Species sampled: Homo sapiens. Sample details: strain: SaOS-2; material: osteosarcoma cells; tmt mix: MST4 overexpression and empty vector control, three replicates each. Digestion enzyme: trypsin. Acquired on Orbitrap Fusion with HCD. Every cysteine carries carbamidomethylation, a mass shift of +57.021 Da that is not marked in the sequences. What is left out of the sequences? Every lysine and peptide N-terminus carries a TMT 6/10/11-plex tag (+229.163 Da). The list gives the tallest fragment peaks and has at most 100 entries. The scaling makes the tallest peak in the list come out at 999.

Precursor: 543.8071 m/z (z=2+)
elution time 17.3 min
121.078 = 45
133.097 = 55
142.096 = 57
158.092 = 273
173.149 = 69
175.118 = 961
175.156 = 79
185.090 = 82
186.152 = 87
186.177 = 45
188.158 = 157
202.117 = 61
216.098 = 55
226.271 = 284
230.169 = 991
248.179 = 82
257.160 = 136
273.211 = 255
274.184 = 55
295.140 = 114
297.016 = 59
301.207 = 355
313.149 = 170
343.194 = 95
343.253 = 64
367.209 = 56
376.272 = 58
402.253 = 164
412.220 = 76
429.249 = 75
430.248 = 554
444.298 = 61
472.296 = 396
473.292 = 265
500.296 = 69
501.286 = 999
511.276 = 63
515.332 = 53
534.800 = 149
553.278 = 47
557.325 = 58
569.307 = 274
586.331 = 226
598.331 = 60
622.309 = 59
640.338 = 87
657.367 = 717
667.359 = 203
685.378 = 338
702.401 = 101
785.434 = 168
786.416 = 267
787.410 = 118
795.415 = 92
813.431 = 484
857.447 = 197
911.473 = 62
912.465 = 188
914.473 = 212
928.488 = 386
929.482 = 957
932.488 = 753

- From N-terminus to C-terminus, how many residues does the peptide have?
  It contains 8 residues.

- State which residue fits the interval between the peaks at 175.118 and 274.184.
  The gap equals 99.066 and corresponds to valine (V), which has a residue mass of 99.068.

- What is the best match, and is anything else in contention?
  AEAPSQVR
Match confidence: 99%

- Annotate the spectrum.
    175.118 y1
  274.184 y2
  402.253 y3
  586.331 y5
  657.367 y6
  786.416 y7
  301.207 b1
  430.248 b2
  501.286 b3
  598.331 b4
  685.378 b5
  813.431 b6
  158.092 y1-NH3
  257.160 y2-NH3
  569.307 y5-NH3
  640.338 y6-NH3
  667.359 b5-H2O
  795.415 b6-H2O
  273.211 a1
  473.292 a3
  785.434 a6
  534.800 precursor-H2O++
  185.090 int PS
  216.098 int SQ
  295.140 int PSQ-H2O
  313.149 int PSQ
  412.220 int PSQV
  230.169 intact tag